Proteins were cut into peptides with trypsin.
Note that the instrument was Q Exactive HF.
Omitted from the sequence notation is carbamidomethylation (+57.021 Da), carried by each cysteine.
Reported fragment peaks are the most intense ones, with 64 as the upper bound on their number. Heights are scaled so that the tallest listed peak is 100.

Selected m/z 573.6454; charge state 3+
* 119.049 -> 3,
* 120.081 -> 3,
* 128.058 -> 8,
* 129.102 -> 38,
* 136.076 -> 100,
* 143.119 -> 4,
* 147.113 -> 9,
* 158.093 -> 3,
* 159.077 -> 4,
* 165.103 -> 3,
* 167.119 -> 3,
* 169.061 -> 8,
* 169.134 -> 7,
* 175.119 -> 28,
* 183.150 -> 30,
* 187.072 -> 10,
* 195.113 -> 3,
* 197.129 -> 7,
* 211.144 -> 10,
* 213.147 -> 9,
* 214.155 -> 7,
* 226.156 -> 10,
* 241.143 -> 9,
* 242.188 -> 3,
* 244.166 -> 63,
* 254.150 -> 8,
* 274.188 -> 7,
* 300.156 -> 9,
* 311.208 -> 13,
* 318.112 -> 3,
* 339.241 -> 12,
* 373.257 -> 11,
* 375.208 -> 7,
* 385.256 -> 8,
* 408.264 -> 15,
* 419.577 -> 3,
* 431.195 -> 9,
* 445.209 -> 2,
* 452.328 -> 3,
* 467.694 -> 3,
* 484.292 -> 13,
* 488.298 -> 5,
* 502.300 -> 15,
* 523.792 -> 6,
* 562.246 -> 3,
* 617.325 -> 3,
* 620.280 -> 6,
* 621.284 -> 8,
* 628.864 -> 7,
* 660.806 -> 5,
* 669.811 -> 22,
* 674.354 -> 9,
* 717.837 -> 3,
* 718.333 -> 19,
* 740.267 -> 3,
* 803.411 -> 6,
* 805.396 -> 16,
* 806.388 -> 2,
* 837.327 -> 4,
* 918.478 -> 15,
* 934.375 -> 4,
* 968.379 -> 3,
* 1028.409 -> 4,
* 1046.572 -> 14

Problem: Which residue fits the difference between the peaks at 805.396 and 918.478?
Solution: Peak-to-peak difference 113.082; matches leucine or isoleucine (L/I), residue mass 113.084.

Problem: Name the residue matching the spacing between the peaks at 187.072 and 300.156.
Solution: The match is leucine or isoleucine (L/I): gap 113.084, residue mass 113.084.

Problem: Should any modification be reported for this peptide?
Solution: None to report.

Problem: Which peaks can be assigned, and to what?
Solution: {"y(1) +K": 147.11, "y(2) +P": 244.17, "y(3) +M": 375.21, "y(6) +ADL": 674.35, "y(7) +M": 805.40, "y(8) +I": 918.48, "y(9) +K": 1046.57, "y(9)++": 523.79, "y(11)++ +PI": 628.86, "b(2) +EG": 187.07, "b(3) +I": 300.16, "y(1)-H2O": 129.10, "y(2)-H2O": 226.16, "b(2)-H2O": 169.06, "b(4)-H2O": 445.21, "a(2)": 159.08, "internal PI-CO": 183.15, "internal PI": 211.14, "internal IK": 242.19, "internal MAD": 318.11, "internal PIK": 339.24, "internal IMAD": 431.20, "internal YPIK": 502.30, "Y immonium": 136.08}

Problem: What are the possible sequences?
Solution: EGIYPIKIMADLMPK
Reliability: 0.99

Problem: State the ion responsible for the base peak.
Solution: For m/z 136.076, the assignment is Y immonium: the immonium ion of tyrosine.